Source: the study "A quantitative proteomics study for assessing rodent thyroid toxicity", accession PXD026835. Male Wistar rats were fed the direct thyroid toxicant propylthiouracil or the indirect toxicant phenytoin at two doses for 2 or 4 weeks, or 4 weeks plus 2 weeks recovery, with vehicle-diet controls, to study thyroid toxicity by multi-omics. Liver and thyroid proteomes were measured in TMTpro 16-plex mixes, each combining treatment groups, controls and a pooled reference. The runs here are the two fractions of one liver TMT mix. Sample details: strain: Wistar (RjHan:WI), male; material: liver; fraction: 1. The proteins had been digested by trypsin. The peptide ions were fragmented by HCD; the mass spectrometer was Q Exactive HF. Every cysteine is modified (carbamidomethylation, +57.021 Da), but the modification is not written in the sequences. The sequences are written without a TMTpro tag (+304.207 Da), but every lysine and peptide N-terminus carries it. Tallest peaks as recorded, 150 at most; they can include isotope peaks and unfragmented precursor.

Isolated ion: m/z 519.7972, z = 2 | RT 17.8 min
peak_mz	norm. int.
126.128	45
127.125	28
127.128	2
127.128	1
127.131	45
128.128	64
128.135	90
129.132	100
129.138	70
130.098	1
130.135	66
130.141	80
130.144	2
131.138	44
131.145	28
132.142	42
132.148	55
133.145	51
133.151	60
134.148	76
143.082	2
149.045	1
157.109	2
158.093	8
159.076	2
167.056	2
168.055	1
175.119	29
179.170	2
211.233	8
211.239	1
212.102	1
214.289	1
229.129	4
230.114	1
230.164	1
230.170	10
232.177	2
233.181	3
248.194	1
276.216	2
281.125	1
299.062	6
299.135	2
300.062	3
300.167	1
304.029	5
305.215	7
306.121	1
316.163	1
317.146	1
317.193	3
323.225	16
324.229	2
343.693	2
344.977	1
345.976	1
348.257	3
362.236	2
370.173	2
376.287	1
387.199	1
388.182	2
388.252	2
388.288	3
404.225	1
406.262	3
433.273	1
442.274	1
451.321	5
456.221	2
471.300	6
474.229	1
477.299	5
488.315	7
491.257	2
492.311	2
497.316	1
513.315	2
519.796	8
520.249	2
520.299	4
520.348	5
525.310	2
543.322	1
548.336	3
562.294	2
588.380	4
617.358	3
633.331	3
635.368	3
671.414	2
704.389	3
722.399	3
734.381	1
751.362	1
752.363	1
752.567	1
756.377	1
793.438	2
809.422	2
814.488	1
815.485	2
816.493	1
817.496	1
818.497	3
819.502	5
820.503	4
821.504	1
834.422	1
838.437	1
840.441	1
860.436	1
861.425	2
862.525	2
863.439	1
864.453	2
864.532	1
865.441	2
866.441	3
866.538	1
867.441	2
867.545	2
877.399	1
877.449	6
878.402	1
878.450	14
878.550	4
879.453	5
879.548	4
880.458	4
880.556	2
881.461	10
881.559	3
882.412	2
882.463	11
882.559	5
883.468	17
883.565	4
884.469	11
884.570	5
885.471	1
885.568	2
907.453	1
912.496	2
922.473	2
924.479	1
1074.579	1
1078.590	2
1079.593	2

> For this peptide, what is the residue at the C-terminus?
Arginine (R).

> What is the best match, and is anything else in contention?
TAASSAAR
Confidence: high, 99%

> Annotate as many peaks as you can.
126.128 reporter ion
127.125 reporter ion
127.128 reporter ion
127.128 reporter ion
127.131 reporter ion
128.128 reporter ion
128.135 reporter ion
129.132 reporter ion
129.138 reporter ion
130.135 reporter ion
130.141 reporter ion
130.144 reporter ion
131.138 reporter ion
131.145 reporter ion
132.142 reporter ion
132.148 reporter ion
133.145 reporter ion
133.151 reporter ion
134.148 reporter ion
157.109 y1-H2O
158.093 y1-NH3
175.119 y1
212.102 internal AAS-H2O
229.129 y2-NH3
230.114 internal AAS
300.167 y3-NH3
305.215 intact tag
317.146 internal AASS
317.193 y3
387.199 y4-NH3
404.225 y4
406.262 b1
474.229 y5-NH3
477.299 b2
491.257 y5
519.796 precursor^2
520.299 precursor^2 isotope
548.336 b3
562.294 y6
617.358 b4-H2O
633.331 y7
635.368 b4
704.389 b5-H2O
722.399 b5
793.438 b6

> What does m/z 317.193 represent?
The m/z 317.193 peak is y3, meaning the last 3 residues (AAR), charge 1+.

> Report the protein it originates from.
Secretory carrier-associated membrane protein (Scamp2, A0A8I6GL39), residues 359 to 366.

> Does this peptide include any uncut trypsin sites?
Zero.